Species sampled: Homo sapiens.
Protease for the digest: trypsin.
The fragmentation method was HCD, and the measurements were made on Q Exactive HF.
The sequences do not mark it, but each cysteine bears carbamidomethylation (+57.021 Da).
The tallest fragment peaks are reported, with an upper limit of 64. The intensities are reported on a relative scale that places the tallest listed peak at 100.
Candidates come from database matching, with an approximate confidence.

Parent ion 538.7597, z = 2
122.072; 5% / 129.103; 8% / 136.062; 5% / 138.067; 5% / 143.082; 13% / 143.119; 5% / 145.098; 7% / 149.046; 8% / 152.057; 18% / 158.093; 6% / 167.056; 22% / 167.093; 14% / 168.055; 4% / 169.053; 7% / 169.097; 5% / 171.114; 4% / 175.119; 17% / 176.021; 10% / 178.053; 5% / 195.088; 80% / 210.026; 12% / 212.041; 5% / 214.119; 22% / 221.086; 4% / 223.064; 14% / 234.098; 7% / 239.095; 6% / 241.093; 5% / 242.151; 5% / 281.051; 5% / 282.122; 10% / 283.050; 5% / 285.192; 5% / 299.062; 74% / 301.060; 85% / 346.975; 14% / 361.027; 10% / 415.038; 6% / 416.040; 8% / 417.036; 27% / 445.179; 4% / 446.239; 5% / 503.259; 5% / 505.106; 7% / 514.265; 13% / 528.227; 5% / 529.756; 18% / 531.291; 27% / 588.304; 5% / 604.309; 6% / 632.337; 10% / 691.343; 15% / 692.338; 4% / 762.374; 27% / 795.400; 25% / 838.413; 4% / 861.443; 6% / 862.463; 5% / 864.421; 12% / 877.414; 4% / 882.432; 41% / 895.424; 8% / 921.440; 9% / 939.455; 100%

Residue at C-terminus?
Arginine, i.e. R.

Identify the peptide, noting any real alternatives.
1. HGSYTPTGTR - confident, 99%

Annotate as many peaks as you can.
158.093 → y1-NH3
167.093 → a2
175.119 → y1
195.088 → b2
282.122 → b3
445.179 → b4
514.265 → y5-NH3
528.227 → b5-H2O
529.756 → precursor-H2O²⁺
531.291 → y5
632.337 → y6
795.400 → y7
864.421 → y8-H2O
882.432 → y8
921.440 → y9-H2O
939.455 → y9

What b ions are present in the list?
b2, b3 and b4.

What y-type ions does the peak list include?
y1, y5, y6, y7, y8 and y9.

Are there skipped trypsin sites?
It has none.